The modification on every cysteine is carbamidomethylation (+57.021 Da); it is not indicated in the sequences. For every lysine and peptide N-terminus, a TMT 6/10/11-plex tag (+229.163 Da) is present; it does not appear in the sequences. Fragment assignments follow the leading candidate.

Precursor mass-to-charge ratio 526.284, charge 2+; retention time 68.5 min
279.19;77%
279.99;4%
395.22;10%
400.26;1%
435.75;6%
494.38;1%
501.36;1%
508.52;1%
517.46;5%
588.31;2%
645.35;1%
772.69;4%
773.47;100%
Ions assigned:
ion	m/z
y_2	279.19
b_2	400.26
b_3	501.36
precursor-H2O++	517.46
b_4	588.31
b_5	645.35
b_6	773.47
Best hit: AVTSGQPY
Confidence: very high
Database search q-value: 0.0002 | Measured neutral mass: 1050.553 Da | Residues whose order the peaks leave open: A1-V2, P7-Y8

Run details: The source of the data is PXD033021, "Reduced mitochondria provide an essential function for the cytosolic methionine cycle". The sample comes from Paratrimastix pyriformis. The digesting enzyme was trypsin. For these measurements the instrument was Orbitrap Fusion and fragmentation was done by CID. Fragment tolerance: 0.5 m/z.